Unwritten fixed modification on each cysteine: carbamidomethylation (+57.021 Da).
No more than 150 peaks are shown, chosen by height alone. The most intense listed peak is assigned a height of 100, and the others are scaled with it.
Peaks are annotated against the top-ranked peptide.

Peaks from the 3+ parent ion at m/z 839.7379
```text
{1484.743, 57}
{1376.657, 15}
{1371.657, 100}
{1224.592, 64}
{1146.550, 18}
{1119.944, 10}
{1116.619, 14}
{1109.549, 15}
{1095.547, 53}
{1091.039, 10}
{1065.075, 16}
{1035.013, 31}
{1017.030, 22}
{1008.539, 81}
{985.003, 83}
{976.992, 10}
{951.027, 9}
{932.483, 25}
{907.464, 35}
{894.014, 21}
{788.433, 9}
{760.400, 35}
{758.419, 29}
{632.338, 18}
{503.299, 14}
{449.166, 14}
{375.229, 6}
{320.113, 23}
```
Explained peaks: 375.229 -> y3; 449.166 -> b4; 503.299 -> y4; 632.338 -> y5; 760.400 -> y6; 907.464 -> y7; 976.992 -> y17-NH3++; 1035.013 -> y18++; 1091.039 -> y19-NH3++; 1095.547 -> y9; 1146.550 -> b11; 1224.592 -> y10; 1371.657 -> y11; 1484.743 -> y12
First choice: DGFEVGNADKIFESTFQEQLSR
Confidence: 0.90
Modifications: none | Chemical formula: C110H165N29O39 | Monoisotopic mass: 2516.1819 Da | Mass error: +3.9 ppm | Cleavages seen: 10 of 21 | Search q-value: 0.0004 | Protein: 2-oxoadipate dioxygenase/decarboxylase, chloroplastic (At1g07040, Q9LMJ7) | Position in protein: 347-368 | Observed mass: 2516.192 Da

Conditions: Sample organism: Arabidopsis thaliana. Protease for the digest: trypsin. Tandem mass spectra were obtained on Q Exactive.